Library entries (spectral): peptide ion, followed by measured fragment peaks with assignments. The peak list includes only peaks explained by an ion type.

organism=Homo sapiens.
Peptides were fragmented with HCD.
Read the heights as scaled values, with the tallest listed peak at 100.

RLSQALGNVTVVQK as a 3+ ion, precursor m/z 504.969
129.10 5 y(1)-H2O
130.09 4 y(1)-NH3
143.12 3 internal LG-CO
147.11 7 y(1)
171.11 3 internal LG
172.07 8 internal GN
173.13 5 internal LS-CO
201.12 7 internal LS
228.14 5 internal VQ
257.16 6 y(2)-H2O
258.15 9 y(2)-NH3
270.19 2 b(2)
275.17 9 y(2)
278.66 2 b(5)++
285.16 3 internal LGN
374.24 18 y(3)
470.27 5 b(9)++
473.31 16 y(4)
485.29 27 b(4)
528.33 16 a(5)
539.30 2 b(5)-NH3
556.32 100 b(5)
574.36 61 y(5)
641.41 5 a(6)
669.41 21 b(6)
673.43 13 y(6)
726.43 16 b(7)
787.47 9 y(7)
827.47 16 y(8)-NH3
840.47 22 b(8)
844.49 27 y(8)
940.55 3 y(9)-NH3
Estimated confidence: confident

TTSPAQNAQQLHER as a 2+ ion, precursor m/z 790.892
175.12 84 y(1)
185.09 100 b(2)-H2O
272.12 70 b(3)-H2O
441.22 63 y(3)
553.77 44 y(9)-NH3++
554.30 36 y(4)
646.32 62 y(11)++
682.35 46 y(5)
689.83 39 y(12)++
810.41 53 y(6)
881.44 53 y(7)
995.48 96 y(8)
1106.51 27 y(9)-NH3
1123.52 89 b(11)-NH3
1194.56 63 y(10)
Estimated confidence: confident

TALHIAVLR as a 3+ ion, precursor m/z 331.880
110.07 42 imm(H)
145.10 38 a(2)
173.09 10 b(2)
175.12 33 y(1)
223.15 26 internal LH-CO
251.15 48 internal LH
271.18 13 y(2)-NH3
288.20 75 y(2)
322.19 27 internal ALH
354.73 76 y(6)++
364.23 10 internal LHI
387.27 20 y(3)
411.27 15 y(7)++
423.23 11 b(4)
446.79 13 y(8)++
458.31 85 y(4)
571.39 100 y(5)
708.45 16 y(6)
Estimated confidence: fairly confident

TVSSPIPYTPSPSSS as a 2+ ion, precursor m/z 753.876
157.10 8 internal SP-CO
173.13 36 a(2)
175.07 15 y(2)-H2O
183.15 19 internal PI-CO
185.09 23 internal SP
193.08 13 y(2)
201.12 34 b(2)
211.15 10 internal PI
254.12 21 internal SSP-H2O
261.13 9 internal PY
272.13 15 internal SSP
298.18 8 internal SPI
344.16 10 internal PYT-H2O
357.18 18 b(4)-H2O
359.16 12 y(4)-H2O
362.17 21 internal PYT
369.18 8 internal PSPS
375.19 9 b(4)
377.17 95 y(4)
385.21 14 internal SSPI
454.23 17 b(5)-H2O
464.20 11 y(5)
472.24 18 b(5)
543.24 8 y(6)-H2O
546.26 21 internal PYTPS
561.26 100 y(6)
567.32 25 b(6)-H2O
585.33 18 b(6)
644.29 9 y(7)-H2O
662.30 48 y(7)
904.41 19 y(9)-H2O
922.42 91 y(9)
Estimated confidence: confident